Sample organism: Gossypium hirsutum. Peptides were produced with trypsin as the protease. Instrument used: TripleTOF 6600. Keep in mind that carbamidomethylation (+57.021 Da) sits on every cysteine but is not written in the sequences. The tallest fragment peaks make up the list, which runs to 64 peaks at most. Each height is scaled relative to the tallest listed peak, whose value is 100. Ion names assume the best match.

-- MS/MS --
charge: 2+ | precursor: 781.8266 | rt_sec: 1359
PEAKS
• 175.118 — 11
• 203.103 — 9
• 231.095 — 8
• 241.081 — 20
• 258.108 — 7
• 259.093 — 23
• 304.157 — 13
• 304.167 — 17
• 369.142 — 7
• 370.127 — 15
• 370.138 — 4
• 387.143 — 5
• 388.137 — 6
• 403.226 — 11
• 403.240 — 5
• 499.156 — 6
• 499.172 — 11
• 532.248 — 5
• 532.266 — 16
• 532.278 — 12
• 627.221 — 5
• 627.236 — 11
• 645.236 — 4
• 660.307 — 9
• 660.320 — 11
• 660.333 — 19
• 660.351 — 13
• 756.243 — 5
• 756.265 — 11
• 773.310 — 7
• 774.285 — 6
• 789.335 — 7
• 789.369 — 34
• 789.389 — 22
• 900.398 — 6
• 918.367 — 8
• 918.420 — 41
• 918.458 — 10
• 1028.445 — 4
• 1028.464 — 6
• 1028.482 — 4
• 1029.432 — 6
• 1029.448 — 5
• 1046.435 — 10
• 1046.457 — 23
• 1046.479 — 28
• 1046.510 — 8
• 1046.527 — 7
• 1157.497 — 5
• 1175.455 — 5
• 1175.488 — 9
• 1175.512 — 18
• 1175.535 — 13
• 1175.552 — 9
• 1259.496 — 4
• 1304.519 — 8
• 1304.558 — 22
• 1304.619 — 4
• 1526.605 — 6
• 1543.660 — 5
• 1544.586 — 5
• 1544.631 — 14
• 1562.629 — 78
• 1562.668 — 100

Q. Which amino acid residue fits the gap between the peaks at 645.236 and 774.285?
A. With a residue mass of 129.043, glutamate (E) matches the gap of 129.049.

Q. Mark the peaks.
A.
- y1 +R, 175.12
- y2 +E, 304.16
- y3 +V, 403.23
- y4 +E, 532.28
- y5 +Q, 660.33
- y6 +E, 789.37
- y7 +E, 918.42
- y8 +Q, 1046.48
- y9 +E, 1175.51
- y10 +E, 1304.56
- b2 +EE, 259.09
- b3 +E, 388.14
- b5 +EQ, 645.24
- b6 +E, 774.29
- b10, 1259.50
- y7-H2O, 900.40
- y8-H2O, 1028.46
- y8-NH3, 1029.45
- y9-H2O, 1157.50
- b2-H2O, 241.08
- b3-H2O, 370.13
- b4-H2O, 499.17
- b5-H2O, 627.22
- b6-H2O, 756.27
- a2, 231.10
- prec-NH3^2, 773.31
- internal-EQ, 258.11

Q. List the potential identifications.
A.
1. EEEEQEEQEVER, 0.99